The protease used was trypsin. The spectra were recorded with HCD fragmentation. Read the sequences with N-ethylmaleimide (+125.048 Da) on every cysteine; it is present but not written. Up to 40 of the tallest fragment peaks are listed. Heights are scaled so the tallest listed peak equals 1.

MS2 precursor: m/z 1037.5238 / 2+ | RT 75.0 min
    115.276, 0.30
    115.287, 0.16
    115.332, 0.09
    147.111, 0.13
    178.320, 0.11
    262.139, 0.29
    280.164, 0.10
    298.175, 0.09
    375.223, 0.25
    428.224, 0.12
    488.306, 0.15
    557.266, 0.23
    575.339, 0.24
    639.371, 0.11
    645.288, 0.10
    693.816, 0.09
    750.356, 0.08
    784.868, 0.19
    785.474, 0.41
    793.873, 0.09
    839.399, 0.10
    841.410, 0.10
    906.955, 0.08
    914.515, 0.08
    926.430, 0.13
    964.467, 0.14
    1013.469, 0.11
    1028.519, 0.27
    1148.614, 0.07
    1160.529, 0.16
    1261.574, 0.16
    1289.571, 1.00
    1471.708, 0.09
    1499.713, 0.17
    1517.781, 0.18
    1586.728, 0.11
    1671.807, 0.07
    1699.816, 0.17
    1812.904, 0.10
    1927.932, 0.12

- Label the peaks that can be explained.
  y1 +K	147.111
y2 +D	262.139
y3 +L	375.223
y4 +L	488.306
y5 +S	575.339
y7 +PL	785.474
y8 +E	914.515
y10 +SF	1148.614
y14	1517.781
b4	428.224
b5 +E	557.266
b8 +PNA	839.399
b9 +S	926.430
b10 +S	1013.469
b11 +F	1160.529
b12 +E	1289.571
b12^2	645.288
b13^2 +P	693.816
b14 +L	1499.713
b14^2	750.356
b15 +S	1586.728
b15^2	793.873
b16 +L	1699.816
b17 +L	1812.904
b17^2	906.955
b18 +D	1927.932
b18^2	964.467
b15-H2O^2	784.868
b16-H2O^2	841.410
a12	1261.574
a14	1471.708
prec-H2O^2	1028.519
int. PLS-H2O	280.164
int. PLS	298.175
int. PLSLLD	639.371

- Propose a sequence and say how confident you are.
  VGRDEPNASSFEPLSLLDK
Match confidence: 99%
Next best: none found